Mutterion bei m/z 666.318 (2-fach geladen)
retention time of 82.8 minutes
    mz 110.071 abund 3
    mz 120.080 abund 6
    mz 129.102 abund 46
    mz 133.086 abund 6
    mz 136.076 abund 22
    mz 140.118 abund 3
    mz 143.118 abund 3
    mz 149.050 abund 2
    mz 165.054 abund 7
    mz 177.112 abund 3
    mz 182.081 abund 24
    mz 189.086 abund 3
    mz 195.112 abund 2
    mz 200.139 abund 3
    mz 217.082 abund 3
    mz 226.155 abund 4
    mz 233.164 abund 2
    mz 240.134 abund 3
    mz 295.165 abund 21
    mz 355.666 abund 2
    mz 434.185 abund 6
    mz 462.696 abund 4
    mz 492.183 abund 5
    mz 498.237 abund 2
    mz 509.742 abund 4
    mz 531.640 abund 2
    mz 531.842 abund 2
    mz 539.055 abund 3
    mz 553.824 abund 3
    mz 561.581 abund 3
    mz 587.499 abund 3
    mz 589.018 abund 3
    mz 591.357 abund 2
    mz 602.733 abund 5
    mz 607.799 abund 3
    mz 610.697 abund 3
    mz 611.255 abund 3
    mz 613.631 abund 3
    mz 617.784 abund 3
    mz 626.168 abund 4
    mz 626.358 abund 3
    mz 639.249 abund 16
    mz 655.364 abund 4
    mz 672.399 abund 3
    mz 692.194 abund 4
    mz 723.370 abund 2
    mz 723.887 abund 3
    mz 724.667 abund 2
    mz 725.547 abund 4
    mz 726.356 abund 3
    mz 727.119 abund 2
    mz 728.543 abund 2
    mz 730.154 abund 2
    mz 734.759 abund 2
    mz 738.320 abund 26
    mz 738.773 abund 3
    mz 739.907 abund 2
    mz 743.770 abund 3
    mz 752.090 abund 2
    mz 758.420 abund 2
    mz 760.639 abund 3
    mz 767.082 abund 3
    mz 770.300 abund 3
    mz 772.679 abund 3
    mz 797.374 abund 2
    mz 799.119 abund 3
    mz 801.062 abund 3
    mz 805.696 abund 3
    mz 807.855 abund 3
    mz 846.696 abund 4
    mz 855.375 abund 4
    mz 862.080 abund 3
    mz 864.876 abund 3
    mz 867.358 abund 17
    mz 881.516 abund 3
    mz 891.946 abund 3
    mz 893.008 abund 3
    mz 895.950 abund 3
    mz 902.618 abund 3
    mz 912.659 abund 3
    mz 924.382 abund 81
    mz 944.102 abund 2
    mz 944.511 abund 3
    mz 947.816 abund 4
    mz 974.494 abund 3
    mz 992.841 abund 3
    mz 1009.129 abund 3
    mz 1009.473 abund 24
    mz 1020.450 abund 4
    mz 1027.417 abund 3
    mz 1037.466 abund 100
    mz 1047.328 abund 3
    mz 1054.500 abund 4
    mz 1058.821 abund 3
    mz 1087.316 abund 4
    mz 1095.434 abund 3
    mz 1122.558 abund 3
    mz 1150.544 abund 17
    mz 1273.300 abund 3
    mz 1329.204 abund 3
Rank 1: [Gln->pyro-Glu]-QENHFVEGLLY - 99%
Modified residues: cyclisation to pyroglutamate on the N-terminus
Molecular formula: C62H86N14O19
Cleavages seen: 7 of 10
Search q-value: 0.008
Residues the ladder does not order: Q1-H4
Interpreted peaks:
y(1)	182.08
y(2)	295.17
b(4)	492.18
b(5)	639.25
b(6)	738.32
b(7)	867.36
b(7)²⁺	434.19
b(8)	924.38
b(8)²⁺	462.70
b(9)	1037.47
b(10)	1150.54
b(9)-NH3	1020.45
a(5)	611.26
a(9)	1009.47
a(10)	1122.56
imm. H	110.07
imm. F	120.08
imm. Y	136.08

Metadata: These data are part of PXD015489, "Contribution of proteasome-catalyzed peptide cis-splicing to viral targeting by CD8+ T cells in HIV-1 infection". The biological source of the sample is Homo sapiens. These are peptides measured without any protease digest. Data were collected on Orbitrap Fusion Lumos.